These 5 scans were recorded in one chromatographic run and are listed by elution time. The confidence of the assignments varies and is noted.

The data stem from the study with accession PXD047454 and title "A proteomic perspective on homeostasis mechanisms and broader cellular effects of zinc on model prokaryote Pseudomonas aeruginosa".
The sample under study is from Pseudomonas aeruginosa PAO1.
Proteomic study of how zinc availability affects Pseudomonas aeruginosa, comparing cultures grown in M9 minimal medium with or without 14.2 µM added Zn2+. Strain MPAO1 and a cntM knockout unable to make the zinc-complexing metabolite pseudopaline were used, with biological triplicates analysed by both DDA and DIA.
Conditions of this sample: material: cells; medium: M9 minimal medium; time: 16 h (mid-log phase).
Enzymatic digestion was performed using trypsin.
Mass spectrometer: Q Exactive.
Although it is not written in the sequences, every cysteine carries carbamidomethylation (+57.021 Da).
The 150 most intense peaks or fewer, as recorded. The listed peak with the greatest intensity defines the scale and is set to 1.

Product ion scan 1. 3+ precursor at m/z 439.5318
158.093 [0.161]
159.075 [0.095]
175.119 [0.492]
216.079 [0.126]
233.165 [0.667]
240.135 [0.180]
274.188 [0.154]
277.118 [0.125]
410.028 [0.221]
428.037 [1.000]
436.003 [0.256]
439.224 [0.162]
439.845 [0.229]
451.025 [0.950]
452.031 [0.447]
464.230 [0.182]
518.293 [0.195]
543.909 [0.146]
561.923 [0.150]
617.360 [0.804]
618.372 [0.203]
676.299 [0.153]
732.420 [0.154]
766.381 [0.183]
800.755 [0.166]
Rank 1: no confident match

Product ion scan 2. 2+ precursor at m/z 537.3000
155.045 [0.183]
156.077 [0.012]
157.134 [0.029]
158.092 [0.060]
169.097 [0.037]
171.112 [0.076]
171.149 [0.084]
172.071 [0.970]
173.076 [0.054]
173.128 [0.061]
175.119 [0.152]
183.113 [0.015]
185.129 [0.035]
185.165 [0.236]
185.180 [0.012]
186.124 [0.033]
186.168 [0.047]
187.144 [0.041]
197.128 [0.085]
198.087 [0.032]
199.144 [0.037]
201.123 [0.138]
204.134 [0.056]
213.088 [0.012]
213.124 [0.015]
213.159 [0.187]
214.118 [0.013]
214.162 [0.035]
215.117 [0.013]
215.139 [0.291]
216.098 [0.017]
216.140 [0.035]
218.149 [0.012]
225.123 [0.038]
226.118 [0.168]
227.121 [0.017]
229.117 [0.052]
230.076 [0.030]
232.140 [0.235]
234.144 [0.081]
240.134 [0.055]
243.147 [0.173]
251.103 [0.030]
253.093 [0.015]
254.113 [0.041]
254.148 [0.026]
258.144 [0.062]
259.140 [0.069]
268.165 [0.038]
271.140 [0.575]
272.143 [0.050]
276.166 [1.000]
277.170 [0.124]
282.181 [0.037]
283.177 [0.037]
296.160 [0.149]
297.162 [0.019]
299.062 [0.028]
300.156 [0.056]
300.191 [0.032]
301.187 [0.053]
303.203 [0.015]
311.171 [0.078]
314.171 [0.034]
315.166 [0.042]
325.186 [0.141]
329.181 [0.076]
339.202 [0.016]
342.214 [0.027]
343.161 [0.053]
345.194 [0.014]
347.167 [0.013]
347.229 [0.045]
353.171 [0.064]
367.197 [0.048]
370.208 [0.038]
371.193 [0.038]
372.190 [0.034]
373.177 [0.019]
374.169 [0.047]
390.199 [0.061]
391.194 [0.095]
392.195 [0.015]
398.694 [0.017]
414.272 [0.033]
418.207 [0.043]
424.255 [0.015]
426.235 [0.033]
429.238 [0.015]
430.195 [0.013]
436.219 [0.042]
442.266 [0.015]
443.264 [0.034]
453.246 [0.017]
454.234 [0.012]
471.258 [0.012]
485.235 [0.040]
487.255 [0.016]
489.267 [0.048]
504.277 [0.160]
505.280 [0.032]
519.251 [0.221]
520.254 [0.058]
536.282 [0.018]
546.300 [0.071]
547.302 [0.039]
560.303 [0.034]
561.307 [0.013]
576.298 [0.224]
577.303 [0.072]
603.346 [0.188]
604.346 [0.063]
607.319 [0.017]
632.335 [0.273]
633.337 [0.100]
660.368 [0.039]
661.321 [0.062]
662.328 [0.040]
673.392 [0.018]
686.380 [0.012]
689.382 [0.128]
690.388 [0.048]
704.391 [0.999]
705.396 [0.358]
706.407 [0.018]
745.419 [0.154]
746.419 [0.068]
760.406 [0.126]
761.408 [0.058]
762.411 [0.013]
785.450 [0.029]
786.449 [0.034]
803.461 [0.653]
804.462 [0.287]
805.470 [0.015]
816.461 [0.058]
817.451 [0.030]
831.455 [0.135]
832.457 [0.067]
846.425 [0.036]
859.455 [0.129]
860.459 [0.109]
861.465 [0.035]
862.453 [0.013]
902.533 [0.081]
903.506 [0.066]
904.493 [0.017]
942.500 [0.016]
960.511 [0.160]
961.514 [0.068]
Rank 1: IGSALLTADGR, 0.99
Annotation:
632.335,y_6
232.140,y_2
519.251,y_5
960.511,y_10
745.419,y_7
175.119,y_1
633.337,y_6 isotope
311.171,b_4-18
329.181,b_4
171.112,b_2
746.419,y_7 isotope
961.514,y_10 isotope
258.144,b_3
158.092,y_1-17
520.254,y_5 isotope
816.461,y_8
240.134,b_3-18
301.187,a_4
418.207,y_4
414.272,a_5
942.500,y_10-18
424.255,b_5-18
442.266,b_5
347.167,y_3

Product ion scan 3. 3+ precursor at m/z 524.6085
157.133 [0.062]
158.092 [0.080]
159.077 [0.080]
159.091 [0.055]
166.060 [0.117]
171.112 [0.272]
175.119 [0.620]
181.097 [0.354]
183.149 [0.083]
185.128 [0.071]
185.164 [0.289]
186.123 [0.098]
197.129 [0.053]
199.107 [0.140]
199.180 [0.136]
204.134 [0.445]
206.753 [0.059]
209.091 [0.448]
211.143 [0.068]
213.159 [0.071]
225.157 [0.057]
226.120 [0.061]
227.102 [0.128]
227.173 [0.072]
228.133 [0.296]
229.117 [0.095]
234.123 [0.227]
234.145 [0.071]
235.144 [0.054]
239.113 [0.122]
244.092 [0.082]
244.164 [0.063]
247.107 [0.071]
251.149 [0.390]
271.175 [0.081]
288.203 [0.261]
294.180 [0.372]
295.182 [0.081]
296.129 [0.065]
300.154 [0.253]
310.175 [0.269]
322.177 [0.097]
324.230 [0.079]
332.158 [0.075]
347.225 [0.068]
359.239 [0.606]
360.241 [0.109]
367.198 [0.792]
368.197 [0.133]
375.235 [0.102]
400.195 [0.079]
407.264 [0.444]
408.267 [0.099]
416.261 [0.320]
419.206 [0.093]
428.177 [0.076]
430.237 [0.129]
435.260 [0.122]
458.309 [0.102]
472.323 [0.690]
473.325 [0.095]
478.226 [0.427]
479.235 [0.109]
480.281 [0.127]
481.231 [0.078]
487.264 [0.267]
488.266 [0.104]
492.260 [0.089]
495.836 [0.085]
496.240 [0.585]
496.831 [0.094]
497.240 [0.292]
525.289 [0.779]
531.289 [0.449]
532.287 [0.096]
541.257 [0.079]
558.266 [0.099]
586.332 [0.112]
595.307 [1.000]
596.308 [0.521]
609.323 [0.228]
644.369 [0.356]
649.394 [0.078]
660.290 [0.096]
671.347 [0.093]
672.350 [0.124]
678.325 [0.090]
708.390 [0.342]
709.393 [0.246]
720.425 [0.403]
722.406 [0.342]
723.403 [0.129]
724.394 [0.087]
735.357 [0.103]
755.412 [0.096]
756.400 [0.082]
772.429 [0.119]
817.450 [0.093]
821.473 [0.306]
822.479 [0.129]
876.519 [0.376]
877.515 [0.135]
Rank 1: YVHTGIEDGQLAIR, 0.85 or another sequence or form, 0.15
Annotation:
472.323,y_4
175.119,y_1
359.239,y_3
288.203,y_2
772.429,y_7
360.241,y_3 isotope
558.266,b_5
473.325,y_4 isotope
671.347,b_6
271.175,y_2-17
158.092,y_1-17
400.195,b_3
235.144,a_2
Apparently also in the isolation window: EPLLVEYGK (2+), giving y_2 204.134, b_2 227.102, y_3 367.198, y_4 496.240, y_5 595.307, y_6 708.390, y_7 821.473

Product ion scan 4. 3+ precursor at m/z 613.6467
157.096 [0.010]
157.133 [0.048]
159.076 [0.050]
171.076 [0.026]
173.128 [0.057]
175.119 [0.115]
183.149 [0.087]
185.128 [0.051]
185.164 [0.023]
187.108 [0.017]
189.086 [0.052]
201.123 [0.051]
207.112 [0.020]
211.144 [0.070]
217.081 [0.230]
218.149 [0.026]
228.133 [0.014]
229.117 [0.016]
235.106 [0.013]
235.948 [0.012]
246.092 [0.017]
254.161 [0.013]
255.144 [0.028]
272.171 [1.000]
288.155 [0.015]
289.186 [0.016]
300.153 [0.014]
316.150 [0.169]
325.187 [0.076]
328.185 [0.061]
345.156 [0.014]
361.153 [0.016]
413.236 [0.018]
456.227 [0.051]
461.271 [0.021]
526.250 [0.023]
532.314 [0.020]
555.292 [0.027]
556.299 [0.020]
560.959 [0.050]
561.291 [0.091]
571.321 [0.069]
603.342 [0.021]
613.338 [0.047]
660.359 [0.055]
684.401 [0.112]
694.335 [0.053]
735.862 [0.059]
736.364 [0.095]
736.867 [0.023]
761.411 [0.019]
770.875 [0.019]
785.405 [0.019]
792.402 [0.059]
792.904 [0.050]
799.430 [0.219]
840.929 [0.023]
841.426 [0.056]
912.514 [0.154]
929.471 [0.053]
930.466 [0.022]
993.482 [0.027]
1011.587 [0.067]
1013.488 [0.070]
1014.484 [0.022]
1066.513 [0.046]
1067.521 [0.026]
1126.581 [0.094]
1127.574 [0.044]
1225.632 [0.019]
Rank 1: unidentified
Part of the spectrum fits: TDVLDLAIDPR (2+), giving y_1 175.119, b_2 217.081, y_2 272.171, b_3 316.150, y_5 571.321, y_6 684.401, y_7 799.430, y_8 912.514, y_9 1011.587

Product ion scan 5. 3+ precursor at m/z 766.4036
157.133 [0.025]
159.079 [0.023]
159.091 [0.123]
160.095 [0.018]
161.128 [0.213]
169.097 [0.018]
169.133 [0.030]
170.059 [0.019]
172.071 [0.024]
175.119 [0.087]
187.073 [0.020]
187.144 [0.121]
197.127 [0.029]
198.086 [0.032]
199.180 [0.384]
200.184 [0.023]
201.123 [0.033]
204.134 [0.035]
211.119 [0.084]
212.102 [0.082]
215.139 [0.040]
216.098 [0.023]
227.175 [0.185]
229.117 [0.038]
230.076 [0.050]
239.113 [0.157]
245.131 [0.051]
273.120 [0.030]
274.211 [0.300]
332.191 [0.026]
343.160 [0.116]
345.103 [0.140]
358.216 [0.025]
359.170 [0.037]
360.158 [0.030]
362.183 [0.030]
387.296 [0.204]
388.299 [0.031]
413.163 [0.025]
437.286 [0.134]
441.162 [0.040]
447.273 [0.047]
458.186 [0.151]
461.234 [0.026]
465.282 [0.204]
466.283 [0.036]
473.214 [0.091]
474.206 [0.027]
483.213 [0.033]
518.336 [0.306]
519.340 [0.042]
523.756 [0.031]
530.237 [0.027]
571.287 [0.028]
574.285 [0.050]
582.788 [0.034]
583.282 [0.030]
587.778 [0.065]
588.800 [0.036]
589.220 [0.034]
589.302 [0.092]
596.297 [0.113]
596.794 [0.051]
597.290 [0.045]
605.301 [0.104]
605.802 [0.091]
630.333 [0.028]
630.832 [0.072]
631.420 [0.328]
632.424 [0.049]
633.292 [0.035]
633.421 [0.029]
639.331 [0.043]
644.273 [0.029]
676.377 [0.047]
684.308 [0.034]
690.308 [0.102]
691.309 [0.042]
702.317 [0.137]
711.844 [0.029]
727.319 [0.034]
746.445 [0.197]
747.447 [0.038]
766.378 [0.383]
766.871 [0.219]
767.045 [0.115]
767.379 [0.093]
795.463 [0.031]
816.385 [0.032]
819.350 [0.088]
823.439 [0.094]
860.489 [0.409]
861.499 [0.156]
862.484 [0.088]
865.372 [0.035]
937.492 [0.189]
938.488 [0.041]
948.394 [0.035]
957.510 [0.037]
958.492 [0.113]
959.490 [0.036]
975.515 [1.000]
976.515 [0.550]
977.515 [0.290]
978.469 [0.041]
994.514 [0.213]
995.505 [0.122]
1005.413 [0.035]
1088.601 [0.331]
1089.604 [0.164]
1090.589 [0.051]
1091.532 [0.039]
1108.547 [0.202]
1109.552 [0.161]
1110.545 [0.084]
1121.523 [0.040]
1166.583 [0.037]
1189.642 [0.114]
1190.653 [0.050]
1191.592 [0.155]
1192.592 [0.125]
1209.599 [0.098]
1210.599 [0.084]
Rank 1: not identified